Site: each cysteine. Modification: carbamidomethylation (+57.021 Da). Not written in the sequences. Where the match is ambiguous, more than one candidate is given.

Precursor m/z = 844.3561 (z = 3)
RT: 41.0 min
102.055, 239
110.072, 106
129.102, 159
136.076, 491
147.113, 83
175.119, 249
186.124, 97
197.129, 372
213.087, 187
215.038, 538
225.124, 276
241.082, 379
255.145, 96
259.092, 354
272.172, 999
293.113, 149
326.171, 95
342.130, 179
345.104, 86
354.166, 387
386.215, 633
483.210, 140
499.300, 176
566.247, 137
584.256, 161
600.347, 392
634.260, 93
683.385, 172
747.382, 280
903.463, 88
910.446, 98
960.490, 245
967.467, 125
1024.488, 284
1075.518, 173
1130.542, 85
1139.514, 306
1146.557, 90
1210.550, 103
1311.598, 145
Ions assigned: 175.119 (y1), 272.172 (y2), 386.215 (y3), 499.300 (y4), 600.347 (y5), 747.382 (y6), 910.446 (y7), 967.467 (y8), 1024.488 (y9), 1139.514 (y10), 1210.550 (y11), 1311.598 (y12), 255.145 (y2-17), 683.385 (y6-64), 903.463 (y8-64), 960.490 (y9-64), 1075.518 (y10-64), 1146.557 (y11-64), 241.082 (int EE-18), 259.092 (int EE), 293.113 (int YE), 102.055 (imm E), 136.076 (imm Y)
Putative IDs:
1. QPEETNNDYETADGGYM(ox)TLNPR (prob. 99%)
Calculated monoisotopic mass: 2530.0554 Da; Precursor error: -3.5 ppm; Cleavages seen: 12 of 21; Protein: Low affinity immunoglobulin gamma Fc region receptor II-c (FCGR2C, P31995); Organism: Homo sapiens; Observed mass: 2530.046 Da

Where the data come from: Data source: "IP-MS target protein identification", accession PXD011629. Sample details: material: SDS-PAGE gel band of immunoprecipitate; treatment: immunoprecipitation with monoclonal antibody; extract: antibody pull-down, in-gel digest. Proteolysis: trypsin. Fragmentation | HCD.